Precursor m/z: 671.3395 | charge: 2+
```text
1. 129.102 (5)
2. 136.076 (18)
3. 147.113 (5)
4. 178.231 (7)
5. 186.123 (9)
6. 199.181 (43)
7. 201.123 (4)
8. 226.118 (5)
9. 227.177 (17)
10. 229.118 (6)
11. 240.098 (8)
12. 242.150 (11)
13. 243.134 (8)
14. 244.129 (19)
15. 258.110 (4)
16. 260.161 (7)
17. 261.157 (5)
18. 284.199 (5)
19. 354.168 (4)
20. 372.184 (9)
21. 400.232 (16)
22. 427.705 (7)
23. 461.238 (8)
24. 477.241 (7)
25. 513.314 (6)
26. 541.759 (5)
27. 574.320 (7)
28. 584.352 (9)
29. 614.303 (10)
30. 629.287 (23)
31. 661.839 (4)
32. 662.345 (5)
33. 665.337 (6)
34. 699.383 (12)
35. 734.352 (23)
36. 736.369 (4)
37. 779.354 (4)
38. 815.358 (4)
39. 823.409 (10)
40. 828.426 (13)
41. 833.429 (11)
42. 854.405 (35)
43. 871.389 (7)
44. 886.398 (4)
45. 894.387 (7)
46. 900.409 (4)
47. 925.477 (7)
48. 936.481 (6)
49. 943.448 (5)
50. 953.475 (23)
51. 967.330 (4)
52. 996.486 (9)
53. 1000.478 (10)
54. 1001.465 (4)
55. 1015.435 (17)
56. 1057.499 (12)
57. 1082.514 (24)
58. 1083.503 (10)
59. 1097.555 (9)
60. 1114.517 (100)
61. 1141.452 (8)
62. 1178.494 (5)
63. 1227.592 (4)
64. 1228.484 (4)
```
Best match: REVEDPQVEQL
Probability: 0.98
PTMs: none
Elemental formula: C56H92N16O22
Theoretical neutral mass: 1340.6572 Da
Precursor mass error: +5.4 ppm
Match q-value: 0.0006
From protein: Insulin-1 (Ins1, P01325)
Location: 56-66
Species: Mus musculus
Explained peaks:
b7: 854.41
b9: 1082.51
b8: 953.48
b5: 629.29
y2-H2O: 242.15
y2-NH3: 243.13
y2: 260.16
a8: 925.48
b7++: 427.71
b8++: 477.24
b9++: 541.76

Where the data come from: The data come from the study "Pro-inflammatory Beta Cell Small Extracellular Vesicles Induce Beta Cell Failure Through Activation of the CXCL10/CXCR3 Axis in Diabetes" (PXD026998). The analysed material came from Mus musculus. Sample conditions: strain: MIN6; material: small extracellular vesicles from beta cells. The peptides come from proteins digested with trypsin. Fragment spectra were generated by HCD and measured on Orbitrap Fusion Lumos.